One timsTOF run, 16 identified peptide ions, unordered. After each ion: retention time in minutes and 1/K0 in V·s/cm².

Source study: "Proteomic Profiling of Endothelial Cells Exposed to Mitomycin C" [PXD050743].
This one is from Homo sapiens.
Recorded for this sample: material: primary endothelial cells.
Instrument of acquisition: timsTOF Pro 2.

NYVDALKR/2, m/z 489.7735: 14.0 min, 1/K0 0.852
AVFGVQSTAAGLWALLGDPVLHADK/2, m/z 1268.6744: 62.4 min, 1/K0 1.519
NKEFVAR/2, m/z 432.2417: 7.3 min, 1/K0 0.786
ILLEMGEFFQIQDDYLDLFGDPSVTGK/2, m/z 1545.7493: 64.1 min, 1/K0 1.474
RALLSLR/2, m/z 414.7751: 20.0 min, 1/K0 0.811
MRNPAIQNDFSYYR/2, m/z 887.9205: 26.3 min, 1/K0 1.105
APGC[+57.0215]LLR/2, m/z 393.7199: 18.5 min, 1/K0 0.749
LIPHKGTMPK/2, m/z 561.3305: 8.5 min, 1/K0 0.917
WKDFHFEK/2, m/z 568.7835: 18.5 min, 1/K0 0.898
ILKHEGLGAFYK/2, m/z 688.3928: 19.7 min, 1/K0 1.011
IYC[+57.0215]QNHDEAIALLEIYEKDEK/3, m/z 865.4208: 44.3 min, 1/K0 1.122
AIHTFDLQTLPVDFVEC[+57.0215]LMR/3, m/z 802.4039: 63.0 min, 1/K0 0.974
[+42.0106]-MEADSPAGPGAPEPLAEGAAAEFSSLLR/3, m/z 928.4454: 62.7 min, 1/K0 1.166
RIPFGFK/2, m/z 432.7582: 25.4 min, 1/K0 0.792
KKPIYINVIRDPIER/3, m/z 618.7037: 27.3 min, 1/K0 0.929
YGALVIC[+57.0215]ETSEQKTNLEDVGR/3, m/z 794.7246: 32.6 min, 1/K0 0.946